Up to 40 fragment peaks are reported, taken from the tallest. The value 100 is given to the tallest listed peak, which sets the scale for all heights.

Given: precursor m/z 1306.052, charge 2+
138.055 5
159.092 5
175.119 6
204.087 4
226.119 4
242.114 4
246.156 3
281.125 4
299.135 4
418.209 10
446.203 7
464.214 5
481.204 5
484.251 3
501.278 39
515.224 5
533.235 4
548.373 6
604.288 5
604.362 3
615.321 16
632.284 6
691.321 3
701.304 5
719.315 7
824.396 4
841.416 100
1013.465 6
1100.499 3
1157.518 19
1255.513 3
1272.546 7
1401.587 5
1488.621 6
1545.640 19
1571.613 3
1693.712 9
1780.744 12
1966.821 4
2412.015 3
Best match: (ac)-ASPGSGFWSFGSEDGSGDPENPGTAR (high)
Modifications: acetylation on the N-terminus
Elemental formula: C111H155N31O43
Monoisotopic mass: 2610.0895 Da
Share of listed intensity explained: 74%
Protein: Glutamate decarboxylase 2 (Gad2, Q05683)
Protein positions: 2-27
Order not shown by the fragments: A1-F10, G17-D18, P19-E20, P22-T24
Explained peaks: 159.092 [immonium W] | 175.119 [y1+] | 242.114 [internal-SPG] | 246.156 [y2+] | 299.135 [internal-PGSG] | 446.203 [internal-PGSGF] | 481.204 [b6-H2O+] | 484.251 [y5-NH3+] | 501.278 [y5+] | 615.321 [y6+] | 632.284 [internal-PGSGFW] | 701.304 [y14++] | 824.396 [y8-NH3+] | 841.416 [y8+] | 1013.465 [y10+] | 1100.499 [y11+] | 1157.518 [y12+] | 1255.513 [y13-NH3+] | 1272.546 [y13+] | 1401.587 [y14+] | 1488.621 [y15+] | 1545.640 [y16+]

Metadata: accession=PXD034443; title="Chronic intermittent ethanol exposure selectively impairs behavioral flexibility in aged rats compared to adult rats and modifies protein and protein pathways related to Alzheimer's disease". The sample material stems from Rattus norvegicus. Sample conditions: material: hippocampus; time: aged (70 weeks old at start); tmt mix: ethanol gavage and water gavage rats; fraction: 10. Protease for the digest: trypsin. MS used: Q Exactive HF.